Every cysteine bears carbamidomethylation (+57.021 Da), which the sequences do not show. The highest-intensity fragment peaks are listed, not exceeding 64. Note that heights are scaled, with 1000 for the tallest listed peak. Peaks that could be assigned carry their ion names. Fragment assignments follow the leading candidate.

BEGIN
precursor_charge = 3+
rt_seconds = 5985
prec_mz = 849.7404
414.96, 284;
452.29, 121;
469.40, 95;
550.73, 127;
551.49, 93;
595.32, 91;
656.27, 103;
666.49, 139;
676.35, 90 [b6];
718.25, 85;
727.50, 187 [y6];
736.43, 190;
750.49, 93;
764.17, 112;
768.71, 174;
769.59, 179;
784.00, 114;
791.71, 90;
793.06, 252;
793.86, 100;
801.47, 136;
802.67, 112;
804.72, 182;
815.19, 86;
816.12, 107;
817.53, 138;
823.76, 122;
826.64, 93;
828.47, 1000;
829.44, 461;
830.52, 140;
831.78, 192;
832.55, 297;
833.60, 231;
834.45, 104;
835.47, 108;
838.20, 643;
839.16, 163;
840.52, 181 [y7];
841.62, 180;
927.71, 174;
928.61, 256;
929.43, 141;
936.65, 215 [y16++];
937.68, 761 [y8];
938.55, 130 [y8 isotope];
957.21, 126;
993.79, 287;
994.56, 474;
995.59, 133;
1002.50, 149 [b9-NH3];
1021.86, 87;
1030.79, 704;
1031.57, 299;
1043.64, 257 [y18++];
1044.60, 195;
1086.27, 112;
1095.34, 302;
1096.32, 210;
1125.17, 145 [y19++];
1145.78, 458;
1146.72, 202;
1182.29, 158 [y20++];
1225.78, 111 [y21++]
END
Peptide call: PSNYVDQNTEAIDYPLHEASKR (very strong)
Monoisotopic mass: 2546.2037 Da | Mass error: -1.7 ppm | Bond coverage: 8 of 21 | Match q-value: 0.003 | Neutral mass: 2546.199 Da | Cleavage: one end was not made by the enzyme | Order not shown by the fragments: V5-D6, Q7-Y14, H17-R22

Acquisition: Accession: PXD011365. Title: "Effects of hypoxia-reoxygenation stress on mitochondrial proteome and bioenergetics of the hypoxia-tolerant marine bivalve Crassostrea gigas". Sample source (organism): Magallana gigas. Recorded for this sample: material: gill mitochondria; extract: phosphoprotein-enriched mitochondrial proteins. Proteins were proteolysed with trypsin. Fragmentation by CID. MS2 resolution: low (0.5 m/z tolerance).